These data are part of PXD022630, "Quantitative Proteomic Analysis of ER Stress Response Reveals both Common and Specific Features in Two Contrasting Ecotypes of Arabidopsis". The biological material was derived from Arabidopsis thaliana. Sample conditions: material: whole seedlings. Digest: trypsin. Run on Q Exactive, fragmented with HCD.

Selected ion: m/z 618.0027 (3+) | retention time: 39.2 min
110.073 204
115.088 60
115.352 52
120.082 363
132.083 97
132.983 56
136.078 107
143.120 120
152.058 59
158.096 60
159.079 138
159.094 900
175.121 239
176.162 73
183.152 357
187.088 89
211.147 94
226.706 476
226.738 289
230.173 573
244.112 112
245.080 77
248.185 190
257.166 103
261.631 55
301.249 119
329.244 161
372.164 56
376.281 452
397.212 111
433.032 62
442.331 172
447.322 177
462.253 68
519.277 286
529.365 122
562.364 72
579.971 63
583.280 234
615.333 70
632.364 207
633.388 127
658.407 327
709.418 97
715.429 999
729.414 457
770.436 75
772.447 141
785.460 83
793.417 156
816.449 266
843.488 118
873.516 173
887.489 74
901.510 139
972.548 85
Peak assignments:
| m/z | ion |
|---|---|
| 175.121 | y1 +R |
| 583.280 | y5 |
| 793.417 | y7 +PL |
| 397.212 | y7 2+ |
| 329.244 | b1 +[TMT6plex]-V |
| 442.331 | b2 +L |
| 529.365 | b3 +S |
| 658.407 | b4 +E |
| 715.429 | b5 +G |
| 901.510 | b6 +W |
| 972.548 | b7 +A |
| 158.096 | y1-NH3 |
| 462.253 | y4-CH4SO |
| 519.277 | y5-CH4SO |
| 632.364 | y6-CH4SO |
| 729.414 | y7-CH4SO |
| 816.449 | y8-CH4SO |
| 887.489 | y9-CH4SO |
| 301.249 | a1 |
| 873.516 | a6 |
| 120.082 | imm(F) |
| 159.094 | imm(W) |
| 230.173 | whole tag |
Best candidate: [TMT6plex]-VLSEGWASPLGGFM[Oxidation]R
How sure: confident
Formula: C81[13C]4H131N20[15N]O23S | Calculated monoisotopic mass: 1850.9552 Da | Precursor mass error: +16.8 ppm | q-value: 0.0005 | Species: Arabidopsis thaliana | Observed mass: 1850.986 Da | Specificity: one end was not made by the enzyme | Order not fixed by the main ion series: P9-L10, G11-M14